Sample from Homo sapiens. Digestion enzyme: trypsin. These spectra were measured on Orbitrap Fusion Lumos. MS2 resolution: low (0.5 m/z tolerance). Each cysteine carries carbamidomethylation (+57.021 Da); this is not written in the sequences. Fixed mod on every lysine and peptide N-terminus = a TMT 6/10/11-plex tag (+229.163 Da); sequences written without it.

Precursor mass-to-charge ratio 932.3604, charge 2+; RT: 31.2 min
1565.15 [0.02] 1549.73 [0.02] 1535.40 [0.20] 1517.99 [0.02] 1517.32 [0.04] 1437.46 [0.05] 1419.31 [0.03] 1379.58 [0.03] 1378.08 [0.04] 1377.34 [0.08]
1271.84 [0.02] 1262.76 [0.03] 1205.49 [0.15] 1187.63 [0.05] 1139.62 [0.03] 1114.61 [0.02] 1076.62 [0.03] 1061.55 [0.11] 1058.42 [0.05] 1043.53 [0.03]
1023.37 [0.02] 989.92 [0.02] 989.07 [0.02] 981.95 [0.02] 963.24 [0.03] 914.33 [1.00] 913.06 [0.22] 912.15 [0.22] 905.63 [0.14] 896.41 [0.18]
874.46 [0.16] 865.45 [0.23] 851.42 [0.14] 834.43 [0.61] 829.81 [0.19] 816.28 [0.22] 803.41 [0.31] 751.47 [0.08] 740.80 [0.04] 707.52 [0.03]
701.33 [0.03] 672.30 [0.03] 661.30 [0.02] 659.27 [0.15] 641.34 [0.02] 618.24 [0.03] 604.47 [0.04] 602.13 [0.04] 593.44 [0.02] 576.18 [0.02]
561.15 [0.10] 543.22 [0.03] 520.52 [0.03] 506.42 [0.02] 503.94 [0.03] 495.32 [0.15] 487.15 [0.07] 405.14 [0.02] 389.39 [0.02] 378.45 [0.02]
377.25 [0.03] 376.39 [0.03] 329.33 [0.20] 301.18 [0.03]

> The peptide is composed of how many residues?
Number of residues: 15.

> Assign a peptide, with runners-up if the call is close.
VPS(ph)PLEGSEGDGDT(ph)D
Probability correct: 99%

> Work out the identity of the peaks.
301.18 is a1 | 329.33 is b1 | 487.15 is y4 | 495.32 is b3-H3PO4 | 561.15 is y6-H3PO4 | 593.44 is b3 | 602.13 is y5 | 659.27 is y6 | 672.30 is b4-H2O | 803.41 is b5 | 834.43 is b6-H3PO4 or y9-H3PO4 | 914.33 is b6-H2O | 963.24 is y10-H3PO4 | 1058.42 is b8-H2O | 1061.55 is y10 | 1076.62 is b8 | 1187.63 is b9-H2O | 1205.49 is b9 | 1262.76 is b10 | 1377.34 is b11 | 1437.46 is y14-H3PO4 | 1535.40 is y14 | 1549.73 is b13

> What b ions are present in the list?
b1, b3, b5, b8, b9, b10, b11 and b13.

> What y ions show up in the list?
y4, y5, y6, y10 and y14.

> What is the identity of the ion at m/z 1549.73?
The peak at m/z 1549.73 belongs to b13, i.e. the first 13 residues (VPSPLEGSEGDGD), charge 1+.